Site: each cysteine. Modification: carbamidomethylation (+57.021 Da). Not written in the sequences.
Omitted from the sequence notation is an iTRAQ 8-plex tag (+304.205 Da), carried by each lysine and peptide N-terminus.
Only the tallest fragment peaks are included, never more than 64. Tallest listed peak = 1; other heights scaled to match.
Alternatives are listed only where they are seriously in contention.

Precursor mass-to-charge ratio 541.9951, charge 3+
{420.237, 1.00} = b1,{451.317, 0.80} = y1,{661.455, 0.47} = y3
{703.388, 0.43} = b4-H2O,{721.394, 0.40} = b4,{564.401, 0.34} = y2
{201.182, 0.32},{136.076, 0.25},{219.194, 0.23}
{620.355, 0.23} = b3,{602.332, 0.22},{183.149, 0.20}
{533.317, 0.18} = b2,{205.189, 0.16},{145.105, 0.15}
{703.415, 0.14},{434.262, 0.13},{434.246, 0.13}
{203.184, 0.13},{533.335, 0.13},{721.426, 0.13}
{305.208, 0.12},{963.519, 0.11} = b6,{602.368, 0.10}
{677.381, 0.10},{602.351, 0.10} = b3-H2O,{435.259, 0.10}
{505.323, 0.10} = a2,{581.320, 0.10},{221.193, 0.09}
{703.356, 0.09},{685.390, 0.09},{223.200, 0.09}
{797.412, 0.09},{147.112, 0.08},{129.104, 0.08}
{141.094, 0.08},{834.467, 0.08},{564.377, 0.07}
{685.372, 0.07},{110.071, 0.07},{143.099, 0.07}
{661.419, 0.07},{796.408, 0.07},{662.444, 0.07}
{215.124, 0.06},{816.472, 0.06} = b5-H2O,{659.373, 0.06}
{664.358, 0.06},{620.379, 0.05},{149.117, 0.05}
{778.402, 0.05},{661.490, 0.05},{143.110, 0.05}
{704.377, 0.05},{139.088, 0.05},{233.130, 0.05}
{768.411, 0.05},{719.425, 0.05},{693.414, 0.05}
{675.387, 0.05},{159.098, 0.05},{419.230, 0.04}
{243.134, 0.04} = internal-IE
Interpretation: DLSTIEPLK (confidence 50%) or DISTLEPLK (confidence 50%)
The sequence fits with Ile and with Leu.
Neutral mass: 1622.963 Da

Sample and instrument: This one is from Felis catus. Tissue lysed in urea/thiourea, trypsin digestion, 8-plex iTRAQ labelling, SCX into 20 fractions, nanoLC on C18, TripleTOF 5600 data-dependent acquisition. Experimental condition: time: 7 days post-infection. Digestion enzyme: trypsin. Acquisition was done on TripleTOF 5600.